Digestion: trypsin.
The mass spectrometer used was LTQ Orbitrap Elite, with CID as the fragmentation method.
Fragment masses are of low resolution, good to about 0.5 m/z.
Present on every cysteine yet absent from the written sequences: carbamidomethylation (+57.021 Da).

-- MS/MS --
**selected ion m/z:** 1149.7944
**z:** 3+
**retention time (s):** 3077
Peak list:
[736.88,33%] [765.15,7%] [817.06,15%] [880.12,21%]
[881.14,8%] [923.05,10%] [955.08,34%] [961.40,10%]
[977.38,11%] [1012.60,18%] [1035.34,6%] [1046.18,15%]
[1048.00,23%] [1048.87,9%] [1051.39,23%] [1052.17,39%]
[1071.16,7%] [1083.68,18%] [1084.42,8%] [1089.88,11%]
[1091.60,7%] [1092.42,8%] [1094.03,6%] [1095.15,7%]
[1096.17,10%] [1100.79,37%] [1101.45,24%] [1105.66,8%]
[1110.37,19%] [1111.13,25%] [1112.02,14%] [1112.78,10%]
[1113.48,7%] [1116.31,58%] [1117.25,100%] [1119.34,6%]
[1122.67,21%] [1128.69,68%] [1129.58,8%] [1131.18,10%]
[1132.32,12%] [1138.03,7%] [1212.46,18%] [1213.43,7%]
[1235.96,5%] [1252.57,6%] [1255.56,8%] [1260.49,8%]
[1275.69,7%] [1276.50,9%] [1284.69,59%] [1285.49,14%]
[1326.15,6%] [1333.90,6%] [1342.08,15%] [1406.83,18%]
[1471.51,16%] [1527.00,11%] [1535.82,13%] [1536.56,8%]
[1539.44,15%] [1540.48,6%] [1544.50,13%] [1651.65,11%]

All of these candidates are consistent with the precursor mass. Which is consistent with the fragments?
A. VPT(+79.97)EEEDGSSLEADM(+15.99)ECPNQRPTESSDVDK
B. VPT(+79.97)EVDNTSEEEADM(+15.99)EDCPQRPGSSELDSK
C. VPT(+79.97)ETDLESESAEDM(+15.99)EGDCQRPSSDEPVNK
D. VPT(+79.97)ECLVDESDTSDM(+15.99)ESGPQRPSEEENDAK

VPT(+79.97)EEEDGSSLEADM(+15.99)ECPNQRPTESSDVDK, candidate A. Number of matched b and y ions: 19 for A, 6 for B, 5 for C and 4 for D.

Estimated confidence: 0.98
Fragment matches: 977.38: y9, 736.88: y13^2, 955.08: y16^2, 1012.60: y17^2, 1048.00: y18^2, 1212.46: y21^2, 1342.08: y24^2, 1406.83: y25^2, 1471.51: y26^2, 765.15: b6, 1111.13: b10, 1539.44: b14, 1255.56: b12-98, 880.12: y8 or b7, 1284.69: y23^2 or b22^2, 1544.50: b28-98^2 or b27^2, 1117.25: precursor-98^3, 1112.02: b10 M+1, 1540.48: b14 M+1